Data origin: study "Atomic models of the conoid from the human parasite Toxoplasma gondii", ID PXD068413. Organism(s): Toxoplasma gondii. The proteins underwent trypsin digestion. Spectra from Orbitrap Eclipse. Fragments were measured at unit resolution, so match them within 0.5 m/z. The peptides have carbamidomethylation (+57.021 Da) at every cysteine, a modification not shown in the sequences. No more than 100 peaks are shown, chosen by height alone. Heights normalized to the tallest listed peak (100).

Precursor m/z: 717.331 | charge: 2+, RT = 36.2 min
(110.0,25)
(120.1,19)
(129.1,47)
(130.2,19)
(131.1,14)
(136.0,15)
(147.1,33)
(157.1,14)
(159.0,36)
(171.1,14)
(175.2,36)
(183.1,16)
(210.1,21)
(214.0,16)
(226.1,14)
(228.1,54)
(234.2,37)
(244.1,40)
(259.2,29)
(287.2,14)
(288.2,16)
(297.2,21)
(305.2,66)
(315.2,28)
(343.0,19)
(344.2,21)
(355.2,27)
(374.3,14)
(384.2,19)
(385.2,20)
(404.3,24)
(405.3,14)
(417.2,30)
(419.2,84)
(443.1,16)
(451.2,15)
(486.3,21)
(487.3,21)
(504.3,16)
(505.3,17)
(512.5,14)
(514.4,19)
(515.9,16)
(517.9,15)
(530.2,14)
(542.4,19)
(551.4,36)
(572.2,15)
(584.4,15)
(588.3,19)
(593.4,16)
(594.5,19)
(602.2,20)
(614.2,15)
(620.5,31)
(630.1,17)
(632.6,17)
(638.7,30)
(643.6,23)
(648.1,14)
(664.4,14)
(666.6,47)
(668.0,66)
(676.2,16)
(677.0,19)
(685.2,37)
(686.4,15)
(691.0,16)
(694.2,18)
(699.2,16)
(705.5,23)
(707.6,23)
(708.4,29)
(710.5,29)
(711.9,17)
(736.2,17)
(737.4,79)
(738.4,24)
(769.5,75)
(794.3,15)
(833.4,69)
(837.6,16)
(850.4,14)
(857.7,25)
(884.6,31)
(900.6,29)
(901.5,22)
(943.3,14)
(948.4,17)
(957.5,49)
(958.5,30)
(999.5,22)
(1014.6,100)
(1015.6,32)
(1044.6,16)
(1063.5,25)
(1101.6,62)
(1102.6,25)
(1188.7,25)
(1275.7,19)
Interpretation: ASSSSGGYADFVASK
P(correct): 0.99
Calculated mass: 1432.6470 Da
Share of listed intensity explained: 39%
Bond coverage: 13 of 14
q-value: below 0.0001
From protein: P-type ATPase A domain-containing protein (TGME49_318460, S8F9H9)
Taxon: Toxoplasma gondii
Measured neutral mass: 1432.647 Da
Residues the ladder does not order: A1-S2
Annotated peaks:
120.1 → Imm-F
129.1 → y1-H2O
136.0 → Imm-Y
147.1 → y1
159.0 → b2
228.1 → b3-H2O
234.2 → y2
287.2 → y3-H2O
288.2 → y3-NH3
305.2 → y3
315.2 → b4-H2O
404.3 → y4
551.4 → y5
638.7 → y13^2+
666.6 → y6
708.4 → precursor-H2O^2+
737.4 → y7
738.4 → y7 13C
900.6 → y8
901.5 → y8 13C
957.5 → y9
958.5 → y9 13C
1014.6 → y10
1015.6 → y10 13C
1101.6 → y11
1102.6 → y11 13C
1188.7 → y12
1275.7 → y13